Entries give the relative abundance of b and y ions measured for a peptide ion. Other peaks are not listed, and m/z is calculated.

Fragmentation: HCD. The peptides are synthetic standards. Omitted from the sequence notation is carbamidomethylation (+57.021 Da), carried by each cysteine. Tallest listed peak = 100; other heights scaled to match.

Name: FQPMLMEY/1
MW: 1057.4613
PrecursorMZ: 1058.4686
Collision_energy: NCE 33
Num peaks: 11
276.134 100 b2
311.124 13 y2
373.187 20 b3
442.164 14 y3
504.228 17 b4
555.248 9 y4
617.312 17 b5
686.289 3 y5
748.352 6 b6
783.342 63 y6
877.395 6 b7

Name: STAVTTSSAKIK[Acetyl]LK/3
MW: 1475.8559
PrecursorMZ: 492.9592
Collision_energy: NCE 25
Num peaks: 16
147.113 1 y1
189.087 15 b2
260.124 4 b3
359.193 1 b4
430.302 1 y3
458.795 2 y8 2+
509.319 6 y9 2+
543.386 1 y4
559.843 41 y10 2+
609.377 37 y11 2+
644.895 100 y12 2+
695.419 4 y13 2+
829.551 1 y7
916.583 2 y8
1017.630 1 y9
1118.678 1 y10

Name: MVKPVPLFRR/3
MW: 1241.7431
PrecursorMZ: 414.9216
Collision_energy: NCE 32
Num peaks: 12
175.119 22 y1
231.116 5 b2
344.716 61 y5 2+
394.250 9 y6 2+
442.777 100 y7 2+
478.288 3 y3
506.824 51 y8 2+
556.359 15 y9 2+
591.373 2 y4
688.425 28 y5
787.494 2 y6
884.547 7 y7